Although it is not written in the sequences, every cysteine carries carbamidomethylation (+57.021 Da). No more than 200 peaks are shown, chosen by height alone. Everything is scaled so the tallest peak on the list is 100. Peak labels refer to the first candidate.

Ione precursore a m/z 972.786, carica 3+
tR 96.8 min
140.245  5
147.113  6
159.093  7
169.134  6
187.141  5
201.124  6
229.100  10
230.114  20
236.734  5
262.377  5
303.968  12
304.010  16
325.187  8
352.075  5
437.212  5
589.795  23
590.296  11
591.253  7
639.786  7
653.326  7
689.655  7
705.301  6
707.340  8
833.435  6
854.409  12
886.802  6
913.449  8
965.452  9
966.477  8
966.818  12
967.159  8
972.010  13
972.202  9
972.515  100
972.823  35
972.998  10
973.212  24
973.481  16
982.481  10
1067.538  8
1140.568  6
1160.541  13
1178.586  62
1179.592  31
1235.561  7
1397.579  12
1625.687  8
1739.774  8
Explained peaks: y1 147.113; y7 707.340; y8 854.409; y9 982.481; y11 1178.586; y11²⁺ 589.795; b8 965.452; b12 1397.579; b14 1625.687; b21-H2O²⁺ 1160.541; internal-PM 229.100; internal-PVQ 325.187; y11²⁺ M+1 590.296; y11 M+1 1179.592
Ranked matches:
1. DTPILQCHGEMDPMIPVQFGAMTAEK (strong, 90%)
Formula: C125H198N32O40S4; Bond coverage: 8 of 25; From protein: Acyl-protein thioesterase 2 isoform X1 (lypla2, A0AC58HXN1); Protein positions: 166-191; Species: Danio rerio

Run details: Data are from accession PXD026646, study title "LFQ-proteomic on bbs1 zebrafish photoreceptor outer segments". Sample origin: Danio rerio. The sample: material: photoreceptor outer segments (retina); genotype: bbs1 knockout; time: adult, 5 months; extract: sucrose gradient enriched outer segments. The digestion used trypsin. Which instrument and fragmentation? Q Exactive HF and HCD.